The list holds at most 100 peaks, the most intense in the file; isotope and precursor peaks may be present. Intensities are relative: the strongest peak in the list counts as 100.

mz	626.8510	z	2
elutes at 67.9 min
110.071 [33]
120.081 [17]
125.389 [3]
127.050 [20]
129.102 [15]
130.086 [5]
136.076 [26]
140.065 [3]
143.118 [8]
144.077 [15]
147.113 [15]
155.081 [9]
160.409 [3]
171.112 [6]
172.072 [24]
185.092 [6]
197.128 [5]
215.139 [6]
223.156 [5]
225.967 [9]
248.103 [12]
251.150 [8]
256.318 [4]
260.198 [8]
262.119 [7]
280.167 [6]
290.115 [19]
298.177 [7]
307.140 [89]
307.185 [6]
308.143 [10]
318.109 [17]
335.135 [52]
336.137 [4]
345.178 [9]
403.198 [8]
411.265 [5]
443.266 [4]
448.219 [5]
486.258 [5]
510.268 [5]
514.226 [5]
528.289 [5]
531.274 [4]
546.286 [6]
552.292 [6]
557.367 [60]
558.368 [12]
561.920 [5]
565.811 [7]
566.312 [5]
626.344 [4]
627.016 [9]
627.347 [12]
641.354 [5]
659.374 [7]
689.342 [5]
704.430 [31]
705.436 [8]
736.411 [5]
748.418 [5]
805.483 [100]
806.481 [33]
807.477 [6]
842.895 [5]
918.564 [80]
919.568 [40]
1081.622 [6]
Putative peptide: (cam)-NYITFPSILK - fair
Neutral mass: 1251.687 Da
Annotation: y1 147.113 | y2 260.198 | y5 557.367 | y6 704.430 | y7 805.483 | y8 918.564 | y9 1081.622 | b1 172.072 | b2 335.135 | b3 448.219 | y1-H2O 129.102 | y1-NH3 130.086 | b2-NH3 318.109 | a1 144.077 | a2 307.140 | int. PS 185.092 | int. IT-H2O 197.128 | int. IT 215.139 | int. PSI-H2O 280.167 | int. PSI 298.177 | Imm-F 120.081 | Imm-Y 136.076 | a2 isotope 308.143 | b2 isotope 336.137 | y5 isotope 558.368 | y6 isotope 705.436 | y7 isotope 806.481 | y7 2nd isotope 807.477 | y8 isotope 919.568

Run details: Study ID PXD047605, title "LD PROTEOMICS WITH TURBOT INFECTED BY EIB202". The sample is from Scophthalmus maximus. Conditions of this sample: material: liver lipid droplets; time: 48 hours post-injection; treatment: PBS injection (control). The peptides result from digestion with trypsin. The fragmentation method was HCD, and the measurements were made on Q Exactive HF.